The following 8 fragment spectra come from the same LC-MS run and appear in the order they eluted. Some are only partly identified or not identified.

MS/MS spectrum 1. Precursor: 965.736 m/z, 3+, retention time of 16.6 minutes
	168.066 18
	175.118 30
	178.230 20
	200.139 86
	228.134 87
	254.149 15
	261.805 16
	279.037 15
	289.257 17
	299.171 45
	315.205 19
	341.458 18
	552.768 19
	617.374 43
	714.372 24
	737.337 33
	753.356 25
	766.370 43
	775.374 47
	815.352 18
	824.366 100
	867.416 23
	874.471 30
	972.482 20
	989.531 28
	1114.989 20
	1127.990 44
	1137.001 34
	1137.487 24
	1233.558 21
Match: NLAKPGVTSTS(+79.97)DS(+79.97)EDEDDQEGEKKR
How sure: very low, 15%
Alternative assignments: NLAKPGVTS(+79.97)TS(+79.97)DSEDEDDQEGEKKR (very low, 15%); NLAKPGVTS(+79.97)TSDS(+79.97)EDEDDQEGEKKR (very low, 15%); NLAKPGVT(+79.97)STS(+79.97)DSEDEDDQEGEKKR (very low, 10%)
The site of the modification is ambiguous.
Annotated peaks (top candidate): 175.12 = y1; 200.14 = a2; 228.13 = b2; 254.15 = b5-NH3 2+; 299.17 = b3; 552.77 = y9 2+; 617.37 = y5; 874.47 = y7; 972.48 = y8-NH3; 1233.56 = y10

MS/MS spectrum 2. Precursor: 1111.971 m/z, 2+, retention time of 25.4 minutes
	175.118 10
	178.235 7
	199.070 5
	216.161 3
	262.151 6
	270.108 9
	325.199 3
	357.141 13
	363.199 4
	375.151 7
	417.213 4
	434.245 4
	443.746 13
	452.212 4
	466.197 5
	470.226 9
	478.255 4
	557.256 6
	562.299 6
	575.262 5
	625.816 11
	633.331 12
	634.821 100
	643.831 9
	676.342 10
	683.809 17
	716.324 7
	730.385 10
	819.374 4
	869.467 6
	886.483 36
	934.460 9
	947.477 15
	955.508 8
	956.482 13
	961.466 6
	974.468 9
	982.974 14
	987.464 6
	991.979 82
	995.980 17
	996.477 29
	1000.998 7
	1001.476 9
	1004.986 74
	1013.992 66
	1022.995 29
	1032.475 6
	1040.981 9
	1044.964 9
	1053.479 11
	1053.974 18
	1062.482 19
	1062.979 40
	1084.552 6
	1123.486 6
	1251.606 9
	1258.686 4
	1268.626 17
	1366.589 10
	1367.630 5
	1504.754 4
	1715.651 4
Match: DTASLSTT(+79.97)PSES(+79.97)PRAQATSR
How sure: fairly high, 85%
Alternative assignments: DTASLS(+79.97)TTPSES(+79.97)PRAQATSR (very low, 5%)
The site of the modification is ambiguous.
Bonds covered: 10 of 19
Annotated peaks (top candidate): 175.12 = y1; 199.07 = b2-H2O; 262.15 = y2; 270.11 = b3-H2O; 325.20 = PRA internal; 357.14 = b4-H2O; 363.20 = y3; 375.15 = b4; 417.21 = y4-NH3; 470.23 = b5-H2O; 557.26 = b6-H2O; 562.30 = y5; 575.26 = b6; 633.33 = y6; 634.82 = y12-H3PO4 2+; 683.81 = y12 2+; 819.37 = y15-H3PO4 2+; 869.47 = y8-NH3; 886.48 = y8; 955.51 = y9-H3PO4; 1053.48 = y9; 1062.98 = p-H3PO4 2+; 1084.55 = y10-H3PO4; 1268.63 = y12-H3PO4

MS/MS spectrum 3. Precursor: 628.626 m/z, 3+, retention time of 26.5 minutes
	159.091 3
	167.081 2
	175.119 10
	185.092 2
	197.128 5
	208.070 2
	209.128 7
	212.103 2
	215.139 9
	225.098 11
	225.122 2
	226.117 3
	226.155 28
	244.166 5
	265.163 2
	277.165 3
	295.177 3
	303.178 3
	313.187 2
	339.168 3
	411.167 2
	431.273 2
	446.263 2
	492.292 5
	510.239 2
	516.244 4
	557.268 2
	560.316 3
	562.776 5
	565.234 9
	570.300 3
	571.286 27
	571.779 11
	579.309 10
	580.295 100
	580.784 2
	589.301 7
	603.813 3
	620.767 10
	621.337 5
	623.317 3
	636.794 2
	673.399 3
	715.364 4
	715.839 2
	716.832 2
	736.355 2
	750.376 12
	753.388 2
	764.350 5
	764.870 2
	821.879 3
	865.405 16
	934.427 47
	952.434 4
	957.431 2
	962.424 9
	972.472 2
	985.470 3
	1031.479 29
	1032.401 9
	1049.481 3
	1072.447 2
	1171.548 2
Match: EINPSATVDSTETKS(+79.97)PK
How sure: fairly high, 85%
Alternative assignments: none
Bonds covered: 6 of 16
Annotated peaks: 215.14 = a2; 225.12 = b2-H2O; 226.16 = y2-H2O; 244.17 = y2; 313.19 = y3-H3PO4; 339.17 = b3-H2O; 411.17 = y3; 623.32 = y12-H3PO4 2+; 636.79 = y11 2+; 715.36 = y14-H3PO4 2+; 764.35 = y14 2+; 957.43 = y8; 1072.45 = y9

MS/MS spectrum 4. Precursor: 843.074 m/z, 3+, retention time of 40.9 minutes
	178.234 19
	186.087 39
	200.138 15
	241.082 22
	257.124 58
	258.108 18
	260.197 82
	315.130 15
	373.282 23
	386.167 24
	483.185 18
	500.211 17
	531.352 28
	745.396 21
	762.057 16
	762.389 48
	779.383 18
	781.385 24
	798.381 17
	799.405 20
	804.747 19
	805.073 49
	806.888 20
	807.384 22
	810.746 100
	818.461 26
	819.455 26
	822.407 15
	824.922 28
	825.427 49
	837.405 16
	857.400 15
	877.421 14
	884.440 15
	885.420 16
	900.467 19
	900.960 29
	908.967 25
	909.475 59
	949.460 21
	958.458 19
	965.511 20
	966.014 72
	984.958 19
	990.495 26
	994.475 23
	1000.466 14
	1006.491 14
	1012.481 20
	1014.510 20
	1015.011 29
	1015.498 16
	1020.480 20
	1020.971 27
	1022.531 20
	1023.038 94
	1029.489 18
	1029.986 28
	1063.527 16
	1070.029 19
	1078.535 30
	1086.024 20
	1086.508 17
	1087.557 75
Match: AGQENIS(+79.97)VSKRDTAGDASESALLK
How sure: medium, 80%
Alternative assignments: AGQENISVS(+79.97)KRDTAGDASESALLK (very low, 5%); AGQENISVSKRDT(+79.97)AGDASESALLK (very low, 5%)
The site of the modification is ambiguous.
Annotated peaks (top candidate): 257.12 = b3; 260.20 = y2; 315.13 = GQE internal; 373.28 = y3; 386.17 = b4; 483.19 = b5-NH3; 500.21 = b5; 531.35 = y5; 781.39 = b8-H3PO4; 818.46 = y8; 824.92 = y16 2+; 825.43 = y16 2+ 13C; 837.41 = p-NH3 3+; 885.42 = b18-H3PO4 2+; 908.97 = y18-H3PO4 2+; 949.46 = y18-NH3 2+; 965.51 = y19-H3PO4 2+; 990.50 = y10; 1014.51 = y19 2+; 1015.01 = y19 2+ 13C; 1022.53 = y20-H3PO4 2+

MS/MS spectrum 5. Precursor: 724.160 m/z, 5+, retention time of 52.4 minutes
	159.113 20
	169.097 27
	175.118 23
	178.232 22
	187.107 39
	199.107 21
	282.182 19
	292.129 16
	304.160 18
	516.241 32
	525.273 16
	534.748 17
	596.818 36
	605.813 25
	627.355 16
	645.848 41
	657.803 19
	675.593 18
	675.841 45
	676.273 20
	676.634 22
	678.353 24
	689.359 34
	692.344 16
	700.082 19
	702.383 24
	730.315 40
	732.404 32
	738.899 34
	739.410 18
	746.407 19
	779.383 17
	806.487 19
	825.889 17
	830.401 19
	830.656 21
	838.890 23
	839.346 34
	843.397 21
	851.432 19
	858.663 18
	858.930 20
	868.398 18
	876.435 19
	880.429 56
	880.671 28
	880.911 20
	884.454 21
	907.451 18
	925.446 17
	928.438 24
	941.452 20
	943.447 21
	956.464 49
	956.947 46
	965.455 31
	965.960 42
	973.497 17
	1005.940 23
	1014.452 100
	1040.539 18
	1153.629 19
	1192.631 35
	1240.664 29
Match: VSIQSRPGSSQLVHIPEETQENISTS(+79.97)PKSSSAR
How sure: low, 40%
Alternative assignments: VSIQSRPGSSQLVHIPEETQENIS(+79.97)TSPKSSSAR (very low, 15%); VSIQSRPGSSQLVHIPEETQENIST(+79.97)SPKSSSAR (very low, 5%)
The site of the modification is ambiguous.
Annotated peaks (top candidate): 159.11 = a2; 169.10 = b2-H2O; 175.12 = y1; 187.11 = b2; 282.18 = b3-H2O; 657.80 = y12 2+; 676.63 = y18 3+; 732.40 = y7; 738.90 = b14 2+; 965.46 = y18-H3PO4 2+; 965.96 = y18-H3PO4 2+ 13C; 1005.94 = y18-NH3 2+; 1014.45 = y18 2+; 1240.66 = b12

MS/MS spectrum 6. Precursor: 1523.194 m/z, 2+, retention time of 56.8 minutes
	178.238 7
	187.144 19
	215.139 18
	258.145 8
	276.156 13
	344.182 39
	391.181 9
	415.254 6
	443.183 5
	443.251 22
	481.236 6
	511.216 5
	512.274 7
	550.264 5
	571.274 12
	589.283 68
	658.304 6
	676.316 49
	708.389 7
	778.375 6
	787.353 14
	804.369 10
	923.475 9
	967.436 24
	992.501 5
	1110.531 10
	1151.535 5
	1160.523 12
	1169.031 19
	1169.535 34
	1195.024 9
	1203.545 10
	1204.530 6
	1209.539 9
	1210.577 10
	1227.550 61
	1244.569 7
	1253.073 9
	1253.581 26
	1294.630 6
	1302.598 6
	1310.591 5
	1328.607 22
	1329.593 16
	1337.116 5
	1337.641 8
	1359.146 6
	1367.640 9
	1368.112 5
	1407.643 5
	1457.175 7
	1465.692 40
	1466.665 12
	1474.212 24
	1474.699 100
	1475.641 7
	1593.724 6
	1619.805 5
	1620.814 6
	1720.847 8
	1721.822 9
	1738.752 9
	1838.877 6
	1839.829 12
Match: TLEVVS(+79.97)PSQSVTGSAGHTPYYQSPTDEK
How sure: fairly high, 85%
Alternative assignments: none
Bonds covered: 13 of 27
Annotated peaks: 187.14 = a2; 215.14 = b2; 258.15 = y2-H2O; 276.16 = y2; 344.18 = b3; 391.18 = y3; 415.25 = a4; 443.25 = b4; 571.27 = y5-H2O; 589.28 = y5; 658.30 = y6-H2O; 676.32 = y6; 708.39 = b7-H3PO4; 787.35 = y7-NH3; 804.37 = y7; 923.48 = b9-H3PO4; 967.44 = y8; 1160.52 = y22-NH3 2+; 1169.03 = y22 2+; 1169.54 = y22 2+ 13C; 1203.55 = y23-H3PO4 2+; 1209.54 = y10-H2O; 1227.55 = y10; 1253.07 = y24-H3PO4 2+; 1253.58 = y24-H3PO4 2+ 13C; 1302.60 = y25-H3PO4 2+; 1310.59 = y11-H2O; 1328.61 = y11; 1474.21 = p-H3PO4 2+; 1593.72 = y14; 1619.81 = b17-H3PO4; 1620.81 = b17-H3PO4 13C; 1720.85 = b18-H3PO4

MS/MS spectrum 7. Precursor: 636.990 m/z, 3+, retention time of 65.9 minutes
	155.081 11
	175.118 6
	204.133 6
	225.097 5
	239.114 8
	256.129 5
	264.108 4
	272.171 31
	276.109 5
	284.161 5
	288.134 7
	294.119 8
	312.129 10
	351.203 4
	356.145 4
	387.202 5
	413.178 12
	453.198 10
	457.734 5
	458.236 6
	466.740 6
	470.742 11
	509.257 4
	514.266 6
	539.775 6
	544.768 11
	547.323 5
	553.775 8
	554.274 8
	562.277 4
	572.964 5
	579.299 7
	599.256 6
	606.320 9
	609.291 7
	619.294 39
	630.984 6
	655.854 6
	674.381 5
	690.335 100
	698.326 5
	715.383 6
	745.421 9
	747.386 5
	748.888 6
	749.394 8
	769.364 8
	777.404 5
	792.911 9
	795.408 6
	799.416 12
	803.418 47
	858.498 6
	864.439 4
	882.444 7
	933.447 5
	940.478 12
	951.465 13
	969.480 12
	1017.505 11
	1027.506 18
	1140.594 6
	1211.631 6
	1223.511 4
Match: SSHTWVALSHIAGLC(+57.02)NR
How sure: high, 99%
Alternative assignments: none
Bonds covered: 13 of 16
Annotated peaks: 175.12 = y1; 225.10 = y3 2+; 239.11 = HT internal; 288.13 = TW internal; 294.12 = b3-H2O; 312.13 = b3; 387.20 = TWV internal; 413.18 = b4; 458.24 = TWVA internal; 470.74 = y8 2+; 544.77 = b10-H2O 2+; 553.78 = b10 2+; 554.27 = b10 2+ 13C; 562.28 = y4; 599.26 = b5; 606.32 = y11 2+; 619.29 = y5; 630.98 = p-H2O 3+; 655.85 = y12 2+; 690.34 = y6; 698.33 = b6; 748.89 = y13 2+; 749.39 = y13 2+ 13C; 769.36 = b7; 799.42 = y14 2+; 803.42 = y7; 864.44 = b8-H2O; 882.44 = b8; 940.48 = y8; 951.47 = b9-H2O; 969.48 = b9; 1027.51 = y9; 1140.59 = y10; 1211.63 = y11

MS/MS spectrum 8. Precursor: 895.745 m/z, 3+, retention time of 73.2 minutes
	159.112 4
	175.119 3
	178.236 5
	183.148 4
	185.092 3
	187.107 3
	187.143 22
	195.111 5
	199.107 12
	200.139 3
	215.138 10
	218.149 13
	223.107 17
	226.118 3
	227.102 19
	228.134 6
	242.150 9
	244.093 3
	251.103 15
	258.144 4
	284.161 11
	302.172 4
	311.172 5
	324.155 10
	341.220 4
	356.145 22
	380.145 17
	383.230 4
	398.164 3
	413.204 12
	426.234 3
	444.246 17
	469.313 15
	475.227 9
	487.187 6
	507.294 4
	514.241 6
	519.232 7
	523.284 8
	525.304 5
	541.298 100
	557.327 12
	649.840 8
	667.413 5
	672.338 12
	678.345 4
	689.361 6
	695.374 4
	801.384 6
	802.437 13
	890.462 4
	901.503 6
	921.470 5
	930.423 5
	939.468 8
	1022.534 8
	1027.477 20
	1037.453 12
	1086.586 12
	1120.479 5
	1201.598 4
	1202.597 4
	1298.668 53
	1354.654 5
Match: KLQVPTPEEMSNLT(+79.97)PESS(+79.97)PELAK
How sure: medium, 65%
Alternative assignments: KLQVPTPEEMSNLT(+79.97)PES(+79.97)SPELAK (very low, 25%)
The site of the modification is ambiguous.
Annotated peaks (top candidate): 200.14 = y2-H2O; 218.15 = y2; 469.31 = b4; 519.23 = y9 2+; 557.33 = y5; 667.41 = b6; 939.47 = y9-H3PO4; 1037.45 = y9; 1120.48 = y10-H3PO4; 1354.65 = b12

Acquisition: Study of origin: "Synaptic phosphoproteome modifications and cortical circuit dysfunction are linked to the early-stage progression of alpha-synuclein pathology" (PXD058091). The origin of the sample is Mus musculus. Enzymatic digestion was performed using trypsin. How were the spectra acquired? On Orbitrap Fusion Lumos, using HCD.